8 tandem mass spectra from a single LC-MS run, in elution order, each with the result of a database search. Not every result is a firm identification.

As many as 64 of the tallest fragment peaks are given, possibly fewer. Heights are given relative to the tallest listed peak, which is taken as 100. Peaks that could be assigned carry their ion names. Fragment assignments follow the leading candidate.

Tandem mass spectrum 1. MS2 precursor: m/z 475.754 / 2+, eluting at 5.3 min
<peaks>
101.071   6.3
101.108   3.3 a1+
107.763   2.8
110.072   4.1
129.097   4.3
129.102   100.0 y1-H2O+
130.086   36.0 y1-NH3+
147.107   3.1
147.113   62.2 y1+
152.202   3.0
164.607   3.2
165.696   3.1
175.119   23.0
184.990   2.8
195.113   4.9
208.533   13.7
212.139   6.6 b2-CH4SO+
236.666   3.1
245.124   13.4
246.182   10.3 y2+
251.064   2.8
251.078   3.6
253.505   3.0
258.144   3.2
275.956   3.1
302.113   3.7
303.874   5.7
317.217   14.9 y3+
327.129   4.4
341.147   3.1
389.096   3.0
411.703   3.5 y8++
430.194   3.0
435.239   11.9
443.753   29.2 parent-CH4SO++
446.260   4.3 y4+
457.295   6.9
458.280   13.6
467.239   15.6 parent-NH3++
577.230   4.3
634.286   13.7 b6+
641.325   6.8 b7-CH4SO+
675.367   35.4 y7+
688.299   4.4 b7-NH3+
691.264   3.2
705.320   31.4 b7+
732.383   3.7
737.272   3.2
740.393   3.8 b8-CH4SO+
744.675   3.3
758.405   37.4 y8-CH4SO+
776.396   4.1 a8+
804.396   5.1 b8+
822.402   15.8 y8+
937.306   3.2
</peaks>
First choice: KM(+15.99)SAAEAVK
Reliability: 0.99
PTMs: oxidation on M2 | Observed mass: 949.493 Da

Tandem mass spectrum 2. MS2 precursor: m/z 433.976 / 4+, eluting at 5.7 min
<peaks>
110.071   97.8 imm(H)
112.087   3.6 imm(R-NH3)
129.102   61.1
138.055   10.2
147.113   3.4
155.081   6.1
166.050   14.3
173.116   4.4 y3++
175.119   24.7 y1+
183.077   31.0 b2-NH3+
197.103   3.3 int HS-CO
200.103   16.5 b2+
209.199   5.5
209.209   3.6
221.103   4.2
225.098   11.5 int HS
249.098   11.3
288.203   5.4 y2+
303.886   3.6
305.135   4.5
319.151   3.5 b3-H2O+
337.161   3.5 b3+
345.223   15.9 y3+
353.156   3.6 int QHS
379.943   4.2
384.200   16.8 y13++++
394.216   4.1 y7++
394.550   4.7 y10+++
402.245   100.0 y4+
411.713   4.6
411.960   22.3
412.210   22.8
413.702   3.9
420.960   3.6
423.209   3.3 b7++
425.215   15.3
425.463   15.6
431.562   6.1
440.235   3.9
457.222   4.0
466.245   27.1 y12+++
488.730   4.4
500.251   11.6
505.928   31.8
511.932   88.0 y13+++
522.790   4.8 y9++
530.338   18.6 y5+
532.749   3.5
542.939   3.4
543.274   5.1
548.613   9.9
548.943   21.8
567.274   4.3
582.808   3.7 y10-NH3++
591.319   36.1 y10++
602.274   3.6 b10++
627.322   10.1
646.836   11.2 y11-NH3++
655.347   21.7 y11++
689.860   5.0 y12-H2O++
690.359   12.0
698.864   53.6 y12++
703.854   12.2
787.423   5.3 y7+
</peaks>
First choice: AQHSQHRTPC(+57.02)KGGIR
Reliability: 0.99
PTMs: carbamidomethylation on C10 | Observed mass: 1731.875 Da

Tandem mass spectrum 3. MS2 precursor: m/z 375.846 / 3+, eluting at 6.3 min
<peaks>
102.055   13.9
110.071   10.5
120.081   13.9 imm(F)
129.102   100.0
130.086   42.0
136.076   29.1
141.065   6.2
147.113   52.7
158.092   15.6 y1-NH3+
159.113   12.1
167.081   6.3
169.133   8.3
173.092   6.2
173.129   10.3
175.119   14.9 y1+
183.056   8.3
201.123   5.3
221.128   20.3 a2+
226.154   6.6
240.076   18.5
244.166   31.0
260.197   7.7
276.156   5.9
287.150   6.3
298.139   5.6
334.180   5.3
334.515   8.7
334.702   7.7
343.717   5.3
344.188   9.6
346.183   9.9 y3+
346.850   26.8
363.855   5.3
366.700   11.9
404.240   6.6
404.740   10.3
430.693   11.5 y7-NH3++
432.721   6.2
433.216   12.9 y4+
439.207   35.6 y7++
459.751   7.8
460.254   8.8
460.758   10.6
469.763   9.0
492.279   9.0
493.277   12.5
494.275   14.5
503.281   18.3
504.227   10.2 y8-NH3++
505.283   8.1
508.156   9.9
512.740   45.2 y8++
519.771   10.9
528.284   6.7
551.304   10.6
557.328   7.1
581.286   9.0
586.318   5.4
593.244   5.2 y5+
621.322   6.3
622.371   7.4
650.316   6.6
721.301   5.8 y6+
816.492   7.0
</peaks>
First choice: TFRQC(+57.02)SNGR
Reliability: 0.99
PTMs: carbamidomethylation on C5 | Observed mass: 1124.516 Da

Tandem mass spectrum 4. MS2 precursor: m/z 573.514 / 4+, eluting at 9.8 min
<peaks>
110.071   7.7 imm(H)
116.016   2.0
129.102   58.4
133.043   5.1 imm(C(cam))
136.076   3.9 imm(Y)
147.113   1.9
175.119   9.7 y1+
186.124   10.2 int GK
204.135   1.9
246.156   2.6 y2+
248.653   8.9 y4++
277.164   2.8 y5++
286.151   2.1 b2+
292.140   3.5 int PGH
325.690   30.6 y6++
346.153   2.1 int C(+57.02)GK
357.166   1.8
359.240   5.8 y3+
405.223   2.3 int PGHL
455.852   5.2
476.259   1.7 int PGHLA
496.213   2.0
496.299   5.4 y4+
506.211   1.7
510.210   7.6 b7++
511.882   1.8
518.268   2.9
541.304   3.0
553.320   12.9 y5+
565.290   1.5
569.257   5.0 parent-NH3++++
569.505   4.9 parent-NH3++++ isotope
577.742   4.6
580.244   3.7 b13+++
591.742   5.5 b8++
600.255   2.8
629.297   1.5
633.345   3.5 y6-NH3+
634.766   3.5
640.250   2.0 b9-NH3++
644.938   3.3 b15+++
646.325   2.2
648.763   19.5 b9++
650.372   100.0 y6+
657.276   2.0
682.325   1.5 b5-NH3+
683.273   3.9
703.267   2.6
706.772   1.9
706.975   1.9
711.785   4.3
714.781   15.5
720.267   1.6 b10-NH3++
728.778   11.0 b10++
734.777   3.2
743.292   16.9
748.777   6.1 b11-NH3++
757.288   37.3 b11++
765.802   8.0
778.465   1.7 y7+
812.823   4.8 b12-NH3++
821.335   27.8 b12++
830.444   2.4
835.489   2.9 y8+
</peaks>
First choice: REREQC(+57.02)C(+57.02)YNC(+57.02)GKPGHLAR
Reliability: 0.99
PTMs: carbamidomethylation on C6, carbamidomethylation on C7 and carbamidomethylation on C10 | Observed mass: 2290.027 Da

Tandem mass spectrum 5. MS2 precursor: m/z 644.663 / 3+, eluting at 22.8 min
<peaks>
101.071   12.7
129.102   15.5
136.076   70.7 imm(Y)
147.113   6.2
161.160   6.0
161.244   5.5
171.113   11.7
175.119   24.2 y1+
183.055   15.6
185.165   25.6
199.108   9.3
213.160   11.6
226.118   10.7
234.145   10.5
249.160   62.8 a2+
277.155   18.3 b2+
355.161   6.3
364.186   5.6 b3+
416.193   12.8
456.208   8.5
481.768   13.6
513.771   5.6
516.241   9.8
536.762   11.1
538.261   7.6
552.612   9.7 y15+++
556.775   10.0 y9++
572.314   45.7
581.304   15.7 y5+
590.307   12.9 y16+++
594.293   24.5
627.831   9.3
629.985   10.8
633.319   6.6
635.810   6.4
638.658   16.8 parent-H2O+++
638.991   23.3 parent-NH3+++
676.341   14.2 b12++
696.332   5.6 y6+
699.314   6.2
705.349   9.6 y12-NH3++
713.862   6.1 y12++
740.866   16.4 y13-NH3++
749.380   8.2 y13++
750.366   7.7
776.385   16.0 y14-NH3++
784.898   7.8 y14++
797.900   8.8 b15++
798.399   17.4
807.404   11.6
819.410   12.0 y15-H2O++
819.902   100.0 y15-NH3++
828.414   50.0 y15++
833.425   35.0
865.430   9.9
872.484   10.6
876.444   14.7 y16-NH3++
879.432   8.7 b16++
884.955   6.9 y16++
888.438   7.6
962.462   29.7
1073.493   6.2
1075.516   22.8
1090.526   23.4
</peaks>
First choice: YLSAATGRPYRDTAAYR
Reliability: 0.99
PTMs: none | Observed mass: 1930.967 Da

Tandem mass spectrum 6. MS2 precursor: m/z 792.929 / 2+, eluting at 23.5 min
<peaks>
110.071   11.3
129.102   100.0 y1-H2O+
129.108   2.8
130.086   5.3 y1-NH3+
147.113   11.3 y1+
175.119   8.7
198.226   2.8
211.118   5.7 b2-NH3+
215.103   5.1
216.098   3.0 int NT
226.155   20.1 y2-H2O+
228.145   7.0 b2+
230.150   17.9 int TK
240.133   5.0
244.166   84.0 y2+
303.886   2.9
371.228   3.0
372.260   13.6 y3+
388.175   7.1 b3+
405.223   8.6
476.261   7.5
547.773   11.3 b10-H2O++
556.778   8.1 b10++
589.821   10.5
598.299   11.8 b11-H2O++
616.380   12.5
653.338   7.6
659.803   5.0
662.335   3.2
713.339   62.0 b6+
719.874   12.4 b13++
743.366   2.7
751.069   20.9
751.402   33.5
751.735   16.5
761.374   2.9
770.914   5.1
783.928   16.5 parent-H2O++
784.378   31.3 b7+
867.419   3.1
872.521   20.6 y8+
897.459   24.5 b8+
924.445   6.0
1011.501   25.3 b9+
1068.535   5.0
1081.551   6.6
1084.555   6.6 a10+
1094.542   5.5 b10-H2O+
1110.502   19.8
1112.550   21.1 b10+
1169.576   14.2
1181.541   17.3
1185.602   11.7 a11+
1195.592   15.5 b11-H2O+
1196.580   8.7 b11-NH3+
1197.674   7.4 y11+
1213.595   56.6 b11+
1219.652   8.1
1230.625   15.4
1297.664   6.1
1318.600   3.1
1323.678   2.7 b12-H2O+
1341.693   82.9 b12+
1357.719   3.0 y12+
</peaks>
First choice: ARC(+57.02)PLDALNTTKPK
Reliability: 0.99
PTMs: carbamidomethylation on C3 | Observed mass: 1583.843 Da

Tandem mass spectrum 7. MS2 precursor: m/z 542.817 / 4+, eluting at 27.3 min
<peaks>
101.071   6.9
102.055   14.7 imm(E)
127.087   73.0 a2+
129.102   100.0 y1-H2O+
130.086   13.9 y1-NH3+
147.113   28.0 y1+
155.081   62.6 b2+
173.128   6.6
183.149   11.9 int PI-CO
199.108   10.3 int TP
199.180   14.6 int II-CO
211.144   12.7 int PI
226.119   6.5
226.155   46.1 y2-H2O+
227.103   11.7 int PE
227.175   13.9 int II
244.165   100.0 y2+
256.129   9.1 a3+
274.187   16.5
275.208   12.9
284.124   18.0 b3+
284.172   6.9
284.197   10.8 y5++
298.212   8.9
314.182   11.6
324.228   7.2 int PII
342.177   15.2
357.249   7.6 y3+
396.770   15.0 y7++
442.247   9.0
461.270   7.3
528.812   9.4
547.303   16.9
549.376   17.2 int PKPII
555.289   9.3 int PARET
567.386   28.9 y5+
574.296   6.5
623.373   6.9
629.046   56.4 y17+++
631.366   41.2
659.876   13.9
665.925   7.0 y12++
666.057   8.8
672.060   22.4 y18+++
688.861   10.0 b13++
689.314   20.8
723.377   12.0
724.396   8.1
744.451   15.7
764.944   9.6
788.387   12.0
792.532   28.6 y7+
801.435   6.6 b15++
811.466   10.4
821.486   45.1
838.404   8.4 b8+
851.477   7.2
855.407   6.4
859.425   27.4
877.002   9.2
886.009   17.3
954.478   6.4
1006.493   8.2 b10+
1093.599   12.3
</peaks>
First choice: GPEPARETPAKLEPKPIIPK
Reliability: 0.90
PTMs: none | Observed mass: 2167.239 Da

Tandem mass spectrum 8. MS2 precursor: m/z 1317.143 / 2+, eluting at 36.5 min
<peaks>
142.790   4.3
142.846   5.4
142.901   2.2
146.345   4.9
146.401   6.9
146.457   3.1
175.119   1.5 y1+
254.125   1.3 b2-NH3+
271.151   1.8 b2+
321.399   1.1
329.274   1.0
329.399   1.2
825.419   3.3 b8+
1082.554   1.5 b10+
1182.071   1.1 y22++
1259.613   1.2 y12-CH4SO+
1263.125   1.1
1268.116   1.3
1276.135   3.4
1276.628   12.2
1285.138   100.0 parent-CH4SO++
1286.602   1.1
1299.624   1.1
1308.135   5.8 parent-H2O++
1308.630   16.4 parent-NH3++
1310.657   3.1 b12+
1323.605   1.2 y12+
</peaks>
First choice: NRPGSALEKEVESM(+15.99)GAHLNAYSTR
Reliability: 0.60
Observed mass: 2632.271 Da

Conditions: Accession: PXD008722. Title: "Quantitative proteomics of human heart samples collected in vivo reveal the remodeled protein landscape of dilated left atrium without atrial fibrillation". organism=Homo sapiens. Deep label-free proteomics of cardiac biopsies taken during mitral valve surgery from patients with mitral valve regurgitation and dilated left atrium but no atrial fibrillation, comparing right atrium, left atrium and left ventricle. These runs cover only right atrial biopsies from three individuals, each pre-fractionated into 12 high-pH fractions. Sample details: material: right atrium biopsy; clinical group: mitral valve regurgitation; fraction: 1. enzyme=trypsin. Which instrument and fragmentation? Q Exactive and HCD.